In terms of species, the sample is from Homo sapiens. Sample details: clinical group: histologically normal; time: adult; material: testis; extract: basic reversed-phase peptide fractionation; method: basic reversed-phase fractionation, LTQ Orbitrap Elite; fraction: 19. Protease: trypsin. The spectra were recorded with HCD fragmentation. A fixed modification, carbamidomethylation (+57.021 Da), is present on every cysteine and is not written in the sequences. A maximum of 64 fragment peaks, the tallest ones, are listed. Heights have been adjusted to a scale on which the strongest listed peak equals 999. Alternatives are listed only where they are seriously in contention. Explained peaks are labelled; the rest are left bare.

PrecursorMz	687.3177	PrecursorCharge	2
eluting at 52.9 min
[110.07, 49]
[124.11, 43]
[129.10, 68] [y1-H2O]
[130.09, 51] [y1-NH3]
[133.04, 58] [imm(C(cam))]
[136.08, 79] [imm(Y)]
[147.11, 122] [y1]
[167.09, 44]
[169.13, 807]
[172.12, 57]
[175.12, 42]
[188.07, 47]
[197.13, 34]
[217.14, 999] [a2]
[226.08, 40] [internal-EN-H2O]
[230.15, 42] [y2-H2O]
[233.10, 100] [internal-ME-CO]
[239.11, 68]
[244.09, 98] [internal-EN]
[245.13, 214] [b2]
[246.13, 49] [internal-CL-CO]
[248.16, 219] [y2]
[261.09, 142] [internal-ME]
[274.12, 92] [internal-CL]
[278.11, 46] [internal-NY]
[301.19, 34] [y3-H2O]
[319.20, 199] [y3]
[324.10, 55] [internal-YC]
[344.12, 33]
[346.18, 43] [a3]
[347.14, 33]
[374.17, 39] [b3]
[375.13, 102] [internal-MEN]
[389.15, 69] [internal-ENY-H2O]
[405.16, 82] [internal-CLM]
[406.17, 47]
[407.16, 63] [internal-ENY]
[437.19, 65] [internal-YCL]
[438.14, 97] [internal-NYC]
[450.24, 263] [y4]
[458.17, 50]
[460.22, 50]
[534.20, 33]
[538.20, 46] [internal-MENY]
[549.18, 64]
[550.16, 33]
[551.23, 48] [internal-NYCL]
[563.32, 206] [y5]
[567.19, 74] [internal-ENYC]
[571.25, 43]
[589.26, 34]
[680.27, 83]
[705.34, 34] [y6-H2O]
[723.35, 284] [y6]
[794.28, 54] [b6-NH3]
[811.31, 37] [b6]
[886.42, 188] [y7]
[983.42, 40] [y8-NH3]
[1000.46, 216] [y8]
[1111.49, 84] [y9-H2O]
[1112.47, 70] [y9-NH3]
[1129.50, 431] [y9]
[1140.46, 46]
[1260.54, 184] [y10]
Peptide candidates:
1. IMENYCLMATK (confidence 0.99)
Formula: C58H96N14O18S3 | Calculated mass: 1372.6189 Da | Precursor error: +1.4 ppm | Share of listed intensity explained: 76% | Backbone bonds with an ion: 10 of 10 | Residues the ladder does not order: none